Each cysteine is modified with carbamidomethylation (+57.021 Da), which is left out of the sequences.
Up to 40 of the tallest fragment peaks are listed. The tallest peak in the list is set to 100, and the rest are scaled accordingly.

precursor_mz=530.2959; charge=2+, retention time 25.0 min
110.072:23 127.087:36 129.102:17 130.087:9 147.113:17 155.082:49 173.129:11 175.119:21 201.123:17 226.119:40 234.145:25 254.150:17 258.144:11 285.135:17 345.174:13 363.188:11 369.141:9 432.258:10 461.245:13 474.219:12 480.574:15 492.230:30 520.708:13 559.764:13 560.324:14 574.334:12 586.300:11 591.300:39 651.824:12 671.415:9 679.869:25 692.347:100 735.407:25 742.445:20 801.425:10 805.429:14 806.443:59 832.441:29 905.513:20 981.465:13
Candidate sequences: {"GPVATM(ox)LVQK": "fairly high, 90%"}
Formula: C46H82N12O14S
Theoretical neutral mass: 1058.5794 Da
Intensity explained: 34%
Bond coverage: 4 of 9
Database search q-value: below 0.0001
Observed mass: 1058.577 Da
Interpreted peaks: 806.443 is y7 | 155.082 is b2 | 127.087 is a2 | 735.407 is y6 | 905.513 is y8 | 742.445 is y7-CH4SO | 129.102 is y1-H2O | 147.113 is y1 | 254.150 is b3 | 461.245 is TM(ox)LV internal | 258.144 is y2-NH3 | 130.087 is y1-NH3

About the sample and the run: Sample origin: Moorella thermoacetica ATCC 39073. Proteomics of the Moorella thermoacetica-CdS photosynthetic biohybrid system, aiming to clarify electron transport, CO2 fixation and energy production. Sample details: strain: ATCC 39073. Proteins were subjected to digestion with trypsin. Spectra from Orbitrap Fusion Lumos, fragmentation method HCD.